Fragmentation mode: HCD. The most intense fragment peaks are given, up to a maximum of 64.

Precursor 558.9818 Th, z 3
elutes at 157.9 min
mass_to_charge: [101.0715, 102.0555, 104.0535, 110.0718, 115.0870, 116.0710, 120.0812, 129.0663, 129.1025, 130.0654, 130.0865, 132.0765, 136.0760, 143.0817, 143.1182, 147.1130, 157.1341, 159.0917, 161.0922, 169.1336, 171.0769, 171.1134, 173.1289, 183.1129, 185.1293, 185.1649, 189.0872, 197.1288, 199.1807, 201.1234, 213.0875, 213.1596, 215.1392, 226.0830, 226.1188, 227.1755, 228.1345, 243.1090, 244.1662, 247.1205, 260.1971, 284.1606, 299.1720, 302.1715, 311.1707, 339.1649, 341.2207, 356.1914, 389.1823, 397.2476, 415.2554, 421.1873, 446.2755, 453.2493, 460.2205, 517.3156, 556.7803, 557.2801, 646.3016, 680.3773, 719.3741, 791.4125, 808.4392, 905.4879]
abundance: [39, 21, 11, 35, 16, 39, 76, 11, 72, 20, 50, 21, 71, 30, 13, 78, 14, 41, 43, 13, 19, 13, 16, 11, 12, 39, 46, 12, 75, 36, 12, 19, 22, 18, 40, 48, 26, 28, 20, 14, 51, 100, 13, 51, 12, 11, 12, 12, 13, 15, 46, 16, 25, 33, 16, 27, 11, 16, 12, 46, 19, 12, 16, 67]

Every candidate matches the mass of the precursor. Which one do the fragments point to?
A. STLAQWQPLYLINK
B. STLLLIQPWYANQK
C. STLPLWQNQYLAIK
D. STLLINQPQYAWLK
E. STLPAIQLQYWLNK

Chosen: D (STLLINQPQYAWLK).

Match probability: 0.99
Peak annotations: {"101.0715": "Imm-Q", "129.1025": "y1-H2O+", "130.0865": "y1-NH3+", "136.0760": "Imm-Y", "147.1130": "y1+", "159.0917": "Imm-W", "161.0922": "a2+", "171.0769": "b2-H2O+", "189.0872": "b2+", "197.1288": "internal-TL-H2O", "199.1807": "internal-LL-CO", "215.1392": "internal-TL", "226.1188": "internal-QP", "227.1755": "internal-LL", "228.1345": "internal-IN", "243.1090": "internal-NQ", "260.1971": "y2+", "284.1606": "b3-H2O+", "302.1715": "b3+", "341.2207": "internal-LIN", "356.1914": "internal-INQ", "389.1823": "internal-PQY", "397.2476": "b4-H2O+", "415.2554": "b4+", "421.1873": "internal-YAW", "446.2755": "y3+", "453.2493": "y7++", "460.2205": "internal-PQYA", "517.3156": "y4+", "646.3016": "internal-PQYAW", "680.3773": "y5+", "791.4125": "y6-NH3+", "808.4392": "y6+", "905.4879": "y7+"}